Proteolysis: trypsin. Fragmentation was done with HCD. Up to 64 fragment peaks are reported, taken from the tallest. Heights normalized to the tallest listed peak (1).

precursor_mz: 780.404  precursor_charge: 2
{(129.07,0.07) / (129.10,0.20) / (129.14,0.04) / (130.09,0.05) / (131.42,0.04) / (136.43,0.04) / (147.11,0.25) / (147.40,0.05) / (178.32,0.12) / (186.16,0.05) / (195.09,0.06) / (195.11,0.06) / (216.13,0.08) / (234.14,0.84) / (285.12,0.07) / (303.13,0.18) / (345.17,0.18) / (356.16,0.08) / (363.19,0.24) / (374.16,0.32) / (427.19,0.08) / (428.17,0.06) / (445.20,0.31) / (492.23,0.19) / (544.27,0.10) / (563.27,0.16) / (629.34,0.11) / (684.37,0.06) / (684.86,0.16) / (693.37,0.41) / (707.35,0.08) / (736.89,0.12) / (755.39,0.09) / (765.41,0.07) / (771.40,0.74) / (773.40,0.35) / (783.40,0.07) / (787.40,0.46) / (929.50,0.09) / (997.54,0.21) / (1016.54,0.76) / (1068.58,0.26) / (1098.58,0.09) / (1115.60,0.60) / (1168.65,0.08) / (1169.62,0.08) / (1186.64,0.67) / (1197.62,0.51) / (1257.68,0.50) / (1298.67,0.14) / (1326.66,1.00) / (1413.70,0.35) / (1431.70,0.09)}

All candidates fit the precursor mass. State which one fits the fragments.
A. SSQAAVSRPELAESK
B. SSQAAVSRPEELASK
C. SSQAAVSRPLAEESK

Option C. Matched b and y ions per candidate: 21 for A, 19 for B and 25 for C.

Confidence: 99%
Assigned peaks: {"129.10": "y1-H2O", "130.09": "y1-NH3", "147.11": "y1", "216.13": "y2-H2O", "234.14": "y2", "285.12": "b3-H2O", "303.13": "b3", "345.17": "y3-H2O", "356.16": "b4-H2O", "363.19": "y3", "374.16": "b4", "427.19": "b5-H2O", "428.17": "b5-NH3", "445.20": "b5", "492.23": "y4", "544.27": "b6", "563.27": "y5", "629.34": "y12(2+)", "684.37": "y13-H2O(2+)", "684.86": "y13-NH3(2+)", "693.37": "y13(2+)", "707.35": "b14(2+)", "736.89": "y14(2+)", "755.39": "y7-H2O", "771.40": "precursor-H2O(2+)", "773.40": "y7", "787.40": "b8", "929.50": "y8", "997.54": "b10", "1016.54": "y9", "1068.58": "b11", "1098.58": "y10-NH3", "1115.60": "y10", "1168.65": "y11-H2O", "1169.62": "y11-NH3", "1186.64": "y11", "1197.62": "b12", "1257.68": "y12", "1298.67": "a13", "1326.66": "b13", "1413.70": "b14"}